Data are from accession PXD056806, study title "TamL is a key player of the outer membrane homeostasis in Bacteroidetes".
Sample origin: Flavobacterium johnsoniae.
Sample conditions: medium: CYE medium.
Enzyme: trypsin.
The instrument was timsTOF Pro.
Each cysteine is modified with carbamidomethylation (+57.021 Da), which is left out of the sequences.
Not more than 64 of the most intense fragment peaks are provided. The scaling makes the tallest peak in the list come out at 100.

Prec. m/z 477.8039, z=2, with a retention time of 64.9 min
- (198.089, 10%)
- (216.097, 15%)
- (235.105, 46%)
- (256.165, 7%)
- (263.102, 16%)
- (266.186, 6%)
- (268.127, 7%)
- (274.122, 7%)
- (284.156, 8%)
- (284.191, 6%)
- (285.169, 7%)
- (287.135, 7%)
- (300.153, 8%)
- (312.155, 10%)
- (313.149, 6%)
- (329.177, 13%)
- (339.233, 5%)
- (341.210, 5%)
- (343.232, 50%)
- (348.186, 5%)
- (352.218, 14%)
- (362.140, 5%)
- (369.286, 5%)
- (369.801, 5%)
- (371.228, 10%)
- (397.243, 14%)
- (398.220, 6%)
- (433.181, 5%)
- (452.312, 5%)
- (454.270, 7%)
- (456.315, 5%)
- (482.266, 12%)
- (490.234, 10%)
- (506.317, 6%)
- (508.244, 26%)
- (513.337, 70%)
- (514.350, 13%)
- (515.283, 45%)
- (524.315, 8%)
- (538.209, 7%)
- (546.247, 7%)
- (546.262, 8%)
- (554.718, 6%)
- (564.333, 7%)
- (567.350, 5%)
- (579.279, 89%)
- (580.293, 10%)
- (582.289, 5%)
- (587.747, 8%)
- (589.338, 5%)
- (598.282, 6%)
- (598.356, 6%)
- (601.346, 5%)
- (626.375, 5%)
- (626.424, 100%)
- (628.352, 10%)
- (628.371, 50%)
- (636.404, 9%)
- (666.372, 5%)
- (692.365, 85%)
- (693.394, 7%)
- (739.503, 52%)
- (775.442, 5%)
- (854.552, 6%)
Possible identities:
  TNILGLPVK - 0.99
Modifications: none; Chemical formula: C44H79N11O12; Mass error: +2.4 ppm; Matched intensity: 32%; Measured neutral mass: 953.593 Da
Assigned peaks:
198.089 → b(2)-18
216.097 → b(2)
312.155 → b(3)-17
329.177 → b(3)
343.232 → y(3)
456.315 → y(4)
513.337 → y(5)
626.424 → y(6)
739.503 → y(7)